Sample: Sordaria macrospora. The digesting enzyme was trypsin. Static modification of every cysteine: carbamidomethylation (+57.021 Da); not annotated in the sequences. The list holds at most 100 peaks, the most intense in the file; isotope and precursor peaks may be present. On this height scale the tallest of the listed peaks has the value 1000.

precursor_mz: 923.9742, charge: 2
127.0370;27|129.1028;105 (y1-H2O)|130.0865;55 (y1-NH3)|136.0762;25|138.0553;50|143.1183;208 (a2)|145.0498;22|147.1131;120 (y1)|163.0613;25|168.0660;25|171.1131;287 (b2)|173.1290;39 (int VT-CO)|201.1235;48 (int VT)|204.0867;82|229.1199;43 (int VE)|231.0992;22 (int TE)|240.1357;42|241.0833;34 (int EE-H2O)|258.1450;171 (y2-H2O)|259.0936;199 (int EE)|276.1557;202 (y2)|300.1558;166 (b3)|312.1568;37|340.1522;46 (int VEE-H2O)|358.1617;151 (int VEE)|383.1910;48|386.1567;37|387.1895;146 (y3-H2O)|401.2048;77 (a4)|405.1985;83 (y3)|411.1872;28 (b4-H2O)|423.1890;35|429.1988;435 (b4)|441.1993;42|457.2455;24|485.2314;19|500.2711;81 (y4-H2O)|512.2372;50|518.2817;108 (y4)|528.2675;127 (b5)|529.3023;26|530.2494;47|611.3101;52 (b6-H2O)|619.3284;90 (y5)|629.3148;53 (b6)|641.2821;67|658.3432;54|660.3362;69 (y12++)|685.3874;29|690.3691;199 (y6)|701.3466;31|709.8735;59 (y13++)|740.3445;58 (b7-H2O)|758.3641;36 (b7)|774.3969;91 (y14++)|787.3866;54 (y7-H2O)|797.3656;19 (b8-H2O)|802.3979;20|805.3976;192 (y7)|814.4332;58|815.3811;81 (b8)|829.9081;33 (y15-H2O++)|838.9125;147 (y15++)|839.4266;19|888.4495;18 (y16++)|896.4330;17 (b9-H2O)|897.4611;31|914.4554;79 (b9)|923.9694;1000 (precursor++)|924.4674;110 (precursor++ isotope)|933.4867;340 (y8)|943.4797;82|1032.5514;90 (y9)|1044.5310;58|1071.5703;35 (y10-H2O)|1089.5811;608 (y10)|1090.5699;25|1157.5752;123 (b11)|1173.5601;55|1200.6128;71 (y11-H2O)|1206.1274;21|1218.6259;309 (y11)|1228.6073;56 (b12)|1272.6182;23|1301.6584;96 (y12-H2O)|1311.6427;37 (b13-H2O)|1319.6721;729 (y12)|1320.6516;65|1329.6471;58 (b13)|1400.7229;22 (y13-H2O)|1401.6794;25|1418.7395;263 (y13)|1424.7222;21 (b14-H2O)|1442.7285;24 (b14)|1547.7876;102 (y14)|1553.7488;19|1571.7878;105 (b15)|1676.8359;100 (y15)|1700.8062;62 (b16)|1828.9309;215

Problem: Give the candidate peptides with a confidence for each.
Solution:
1. AVEEVTEGVKDATLEEK [high]

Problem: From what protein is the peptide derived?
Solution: Nuclear segregation protein (SMACR_01685, A0A8S9A1Y0), residues 465 to 481.

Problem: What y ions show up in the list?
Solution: y1, y2, y3, y4, y5, y6, y7, y8, y9, y10, y11, y12, y13, y14, y15 and y16.